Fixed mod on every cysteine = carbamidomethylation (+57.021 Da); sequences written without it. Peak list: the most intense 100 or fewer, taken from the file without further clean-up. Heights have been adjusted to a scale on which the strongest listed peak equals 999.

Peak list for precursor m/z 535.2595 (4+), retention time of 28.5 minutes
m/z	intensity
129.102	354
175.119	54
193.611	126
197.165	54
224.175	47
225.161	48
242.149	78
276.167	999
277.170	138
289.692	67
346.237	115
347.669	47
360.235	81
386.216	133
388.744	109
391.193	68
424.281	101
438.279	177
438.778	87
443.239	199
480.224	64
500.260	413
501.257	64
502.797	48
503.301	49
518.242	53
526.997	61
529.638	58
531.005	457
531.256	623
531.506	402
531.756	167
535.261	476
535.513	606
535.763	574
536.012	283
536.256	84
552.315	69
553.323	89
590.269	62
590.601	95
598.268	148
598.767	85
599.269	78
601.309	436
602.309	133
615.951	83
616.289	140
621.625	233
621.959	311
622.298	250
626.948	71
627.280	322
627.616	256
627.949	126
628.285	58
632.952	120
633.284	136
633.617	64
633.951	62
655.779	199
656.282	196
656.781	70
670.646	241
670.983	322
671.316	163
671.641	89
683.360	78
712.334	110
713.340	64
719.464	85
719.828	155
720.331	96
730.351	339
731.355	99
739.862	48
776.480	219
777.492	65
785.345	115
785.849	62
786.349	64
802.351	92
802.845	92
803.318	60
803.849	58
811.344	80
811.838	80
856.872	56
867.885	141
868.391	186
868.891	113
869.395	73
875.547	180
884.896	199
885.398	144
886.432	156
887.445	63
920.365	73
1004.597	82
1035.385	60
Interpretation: KLQAQMKDCMRELDDTR
Assignment confidence: very strong
Chemical formula: C85H148N28O30S3 | Calculated monoisotopic mass: 2137.0078 Da | Error: +0.5 ppm | Share of listed intensity explained: 57% | Backbone bonds with an ion: 11 of 16 | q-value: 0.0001
Fragment assignments: 175.119 [y1], 224.175 [b2-18], 225.161 [b2-17], 276.167 [y2], 277.170 [y2+i], 391.193 [y3], 480.224 [y11(3+)], 518.242 [y8(2+)], 531.005 [precursor-17(4+)], 531.256 [precursor-17(4+)+i], 531.506 [precursor-17(4+)+2i], 531.756 [precursor-17(4+)+3i], 535.261 [precursor(4+)], 535.513 [precursor(4+)+i], 535.763 [precursor(4+)+2i], 536.012 [precursor(4+)+3i], 552.315 [b5-17], 590.269 [y14(3+)], 590.601 [y14(3+)+i], 598.268 [y9(2+)], 598.767 [y9(2+)+i], 599.269 [y9(2+)+2i], 621.625 [b15(3+)], 621.959 [b15(3+)+i], 622.298 [b15(3+)+2i], 632.952 [y15(3+)], 633.284 [y15(3+)+i], 633.617 [y15(3+)+2i], 633.951 [y15(3+)+3i], 655.779 [y10(2+)], 656.282 [y10(2+)+i], 656.781 [y10(2+)+2i], 670.646 [y16(3+)], 670.983 [y16(3+)+i], 671.316 [y16(3+)+2i], 683.360 [b6-17], 713.340 [precursor(3+)], 719.828 [y11(2+)], 720.331 [y11(2+)+i], 785.345 [y12(2+)], 785.849 [y12(2+)+i], 786.349 [y12(2+)+2i], 884.896 [y14(2+)], 885.398 [y14(2+)+i], 886.432 [y7-18]
Probably co-isolated: KLHNILGVETGGPGGR (3+, m/z 535.63): 386.216 [y4], 443.239 [y5], 500.260 [y6], 601.309 [y7], 730.351 [y8], 776.480 [b7], 875.547 [b8], 1004.597 [b9]

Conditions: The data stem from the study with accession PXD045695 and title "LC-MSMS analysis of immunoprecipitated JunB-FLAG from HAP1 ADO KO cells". The sample material stems from Homo sapiens. Digestion of the proteins employed trypsin. Tandem mass spectra were obtained on Orbitrap Eclipse by means of HCD fragmentation.